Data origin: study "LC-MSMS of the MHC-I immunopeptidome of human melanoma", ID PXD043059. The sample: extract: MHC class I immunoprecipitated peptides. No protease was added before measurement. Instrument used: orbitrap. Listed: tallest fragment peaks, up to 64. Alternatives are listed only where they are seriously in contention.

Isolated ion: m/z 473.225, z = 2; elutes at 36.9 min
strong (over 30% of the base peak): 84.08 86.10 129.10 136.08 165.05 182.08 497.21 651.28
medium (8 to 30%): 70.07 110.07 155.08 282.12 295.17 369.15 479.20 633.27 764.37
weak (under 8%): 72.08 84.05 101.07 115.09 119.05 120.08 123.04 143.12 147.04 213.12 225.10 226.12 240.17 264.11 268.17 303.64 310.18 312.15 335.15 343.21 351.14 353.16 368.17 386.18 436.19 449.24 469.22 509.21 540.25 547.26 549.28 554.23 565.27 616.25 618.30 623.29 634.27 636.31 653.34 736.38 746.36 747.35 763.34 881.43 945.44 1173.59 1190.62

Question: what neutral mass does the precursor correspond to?
944.435 Da, found by subtracting 1.00728 from the m/z and multiplying the difference by 2.

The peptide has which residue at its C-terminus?
Tyrosine (Y)

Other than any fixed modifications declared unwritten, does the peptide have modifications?
Nope.

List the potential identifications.
SGHSQPGLY (firm, 99%)

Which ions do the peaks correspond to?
{"70.07": "imm. P", "84.05": "imm. Q-NH3", "86.10": "imm. L/I", "101.07": "imm. Q", "110.07": "imm. H", "136.08": "imm. Y", "155.08": "int PG", "182.08": "y1+", "225.10": "int HS", "226.12": "int QP", "264.11": "b3-H2O+", "268.17": "int PGL", "282.12": "b3+", "295.17": "y2+", "335.15": "int HSQ-H2O", "351.14": "b4-H2O+", "353.16": "int HSQ", "369.15": "b4+", "449.24": "y4+", "469.22": "a5+", "479.20": "b5-H2O+", "497.21": "b5+", "623.29": "a7+", "633.27": "b7-H2O+", "634.27": "b7-NH3+", "651.28": "b7+", "736.38": "a8+", "746.36": "b8-H2O+", "747.35": "b8-NH3+", "764.37": "b8+", "945.44": "precursor+"}

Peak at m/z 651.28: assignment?
The identity of the m/z 651.28 peak is b7+: the first 7 residues (SGHSQPG), charge 1+.

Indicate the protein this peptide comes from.
Nonsense-mediated mRNA decay factor SMG9 (SMG9, Q9H0W8), residues 4 to 12.

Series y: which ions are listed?
y1, y2 and y4.